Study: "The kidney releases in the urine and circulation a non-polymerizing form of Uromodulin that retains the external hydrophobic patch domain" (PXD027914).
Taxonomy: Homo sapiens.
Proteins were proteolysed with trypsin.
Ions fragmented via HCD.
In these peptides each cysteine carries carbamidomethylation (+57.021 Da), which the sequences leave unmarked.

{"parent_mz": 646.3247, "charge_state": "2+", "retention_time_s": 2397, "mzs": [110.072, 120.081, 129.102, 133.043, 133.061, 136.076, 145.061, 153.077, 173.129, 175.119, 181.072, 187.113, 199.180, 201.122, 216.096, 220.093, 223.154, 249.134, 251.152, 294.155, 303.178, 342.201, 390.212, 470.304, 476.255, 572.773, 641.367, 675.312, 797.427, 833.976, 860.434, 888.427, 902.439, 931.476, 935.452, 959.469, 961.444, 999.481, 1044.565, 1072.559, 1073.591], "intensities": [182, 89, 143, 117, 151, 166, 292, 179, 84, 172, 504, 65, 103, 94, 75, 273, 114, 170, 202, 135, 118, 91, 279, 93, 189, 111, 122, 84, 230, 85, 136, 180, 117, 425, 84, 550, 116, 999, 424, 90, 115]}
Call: RISIGGGSCAISGG - 0.90
Modified residues: only the fixed ones
Elemental formula: C51H90N18O19S
Calculated mass: 1290.6350 Da
Cleavages seen: 6 of 13
Termini: one end was not made by the enzyme
Stretches of unproven order: R1-I4, S8-C9
Ion assignments:
* 133.043 = imm. C(cam)
* 133.061 = y2+
* 220.093 = y3+
* 470.304 = b4+
* 641.367 = b7+
* 860.434 = a9+
* 888.427 = b9+
* 931.476 = a10+
* 959.469 = b10+
* 1044.565 = a11+
* 1072.559 = b11+